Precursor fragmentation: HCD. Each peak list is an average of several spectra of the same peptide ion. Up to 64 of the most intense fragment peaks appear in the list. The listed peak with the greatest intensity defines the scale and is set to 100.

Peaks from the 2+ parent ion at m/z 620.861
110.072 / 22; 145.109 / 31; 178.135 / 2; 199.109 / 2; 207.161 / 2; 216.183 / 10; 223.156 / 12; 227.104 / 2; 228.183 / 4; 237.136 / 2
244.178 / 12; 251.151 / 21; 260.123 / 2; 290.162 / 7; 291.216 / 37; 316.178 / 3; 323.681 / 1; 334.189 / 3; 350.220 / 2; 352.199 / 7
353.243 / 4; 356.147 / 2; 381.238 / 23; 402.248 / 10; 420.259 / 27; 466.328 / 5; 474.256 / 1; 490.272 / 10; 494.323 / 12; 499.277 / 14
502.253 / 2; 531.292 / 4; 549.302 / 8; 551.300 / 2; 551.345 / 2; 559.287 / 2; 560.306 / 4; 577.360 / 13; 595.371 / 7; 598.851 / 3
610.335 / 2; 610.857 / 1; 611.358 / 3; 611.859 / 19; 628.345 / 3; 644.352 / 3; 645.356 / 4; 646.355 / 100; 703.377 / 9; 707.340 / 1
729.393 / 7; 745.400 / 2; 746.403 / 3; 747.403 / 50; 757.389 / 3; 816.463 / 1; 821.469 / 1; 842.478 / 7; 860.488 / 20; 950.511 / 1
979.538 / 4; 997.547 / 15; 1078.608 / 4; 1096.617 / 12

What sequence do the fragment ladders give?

For precursor m/z 620.861 and charge 2+: neutral mass 1239.707 Da.

y series from the C-terminal end, starting value H2O + H+ (19.018):
y1 291.216: +272.198 = K(+144.10)
y2 420.259: +129.043 = E
y3 549.302: +129.043 = E
y4 646.355: +97.053 = P
y5 747.403: +101.048 = T
y6 860.488: +113.085 = L/I
y7 997.547: +137.059 = H
Going from the last y ion to the whole peptide (MH+): 243.17 = V with the terminal +144.10

Stepping through the b ions from the N-terminus, beginning from a proton (1.007):
b1 244.178: +243.171 = V with the terminal +144.10
b2 381.238: +137.060 = H
b3 494.323: +113.085 = L/I
b4 595.371: +101.048 = T
b6 821.469: +226.098 = a gap that fits E + P (order open)
b7 950.511: +129.042 = E
From the last b ion up to MH+ less water: 272.19 = K(+144.10)

Sequence matched: [iTRAQ4plex]-VHLTPEEK[iTRAQ4plex] (theoretical mass 1239.707 Da). These steps cannot tell L from I.

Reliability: confident, 99%
Peak annotations: imm(H) at 110.072, tag ion at 145.109, int. TP at 199.109, a1 at 216.183, int. HL-28 at 223.156, int. PE at 227.104, b1 at 244.178, int. HL at 251.151, y1 at 291.216, y4^2 at 323.681, int. HLT-18 at 334.189, int. HLT at 352.199, a2 at 353.243, int. PEE at 356.147, b2 at 381.238, y2-18 at 402.248, y2 at 420.259, a3 at 466.328, y7-18^2 at 490.272, b3 at 494.323, y7^2 at 499.277, y3-18 at 531.292, y3 at 549.302, b4-18 at 577.360, b4 at 595.371, precursor-18^2 at 611.859, y4-18 at 628.345, y4 at 646.355, y5-18 at 729.393, y5 at 747.403, b6 at 821.469, y6-18 at 842.478, y6 at 860.488, b7 at 950.511, y7-18 at 979.538, y7 at 997.547